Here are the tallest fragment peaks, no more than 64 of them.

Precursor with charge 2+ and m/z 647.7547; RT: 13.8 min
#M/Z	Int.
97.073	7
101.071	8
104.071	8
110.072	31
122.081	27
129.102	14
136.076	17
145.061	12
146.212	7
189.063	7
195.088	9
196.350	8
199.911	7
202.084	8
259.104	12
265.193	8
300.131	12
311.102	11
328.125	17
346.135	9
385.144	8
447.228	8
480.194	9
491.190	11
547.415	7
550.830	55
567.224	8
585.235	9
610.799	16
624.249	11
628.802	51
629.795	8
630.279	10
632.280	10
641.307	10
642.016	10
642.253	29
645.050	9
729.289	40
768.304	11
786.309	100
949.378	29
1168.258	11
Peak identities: 300.131 -> y3 +HGS, 585.235 -> y8, 642.253 -> y9 +G, 729.289 -> y10 +S, 786.309 -> y11 +G, 949.378 -> y12 +Y, 145.061 -> b2 +SG, 202.084 -> b3 +G, 259.104 -> b4 +G, 346.135 -> b5 +S, 567.224 -> y8-H2O, 624.249 -> y9-H2O, 768.304 -> y11-H2O, 328.125 -> b5-H2O, 491.190 -> b6-H2O, 195.088 -> internal GH, 110.072 -> H immonium, 136.076 -> Y immonium
Leading candidate: SGGGSYGSGGGGGGHGS (99%)
PTMs: none
Molecular formula: C49H71N19O23
Theoretical neutral mass: 1293.4970 Da
Matched intensity: 53%
Species: Homo sapiens
Order not fixed by the main ion series: S1-G2, H15-S17

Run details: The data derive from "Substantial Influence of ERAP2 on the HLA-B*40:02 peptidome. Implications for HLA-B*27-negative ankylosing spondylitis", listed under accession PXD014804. The analysed material came from Homo sapiens. Sample details: strain: HMy2.C1R transfected with HLA-B*40:02; material: B lymphoblastoid cells; extract: HLA class I-bound peptides (W6/32 immunoaffinity, acid elution). No digest: the peptides were measured without adding a protease. Acquisition: HCD on Q Exactive.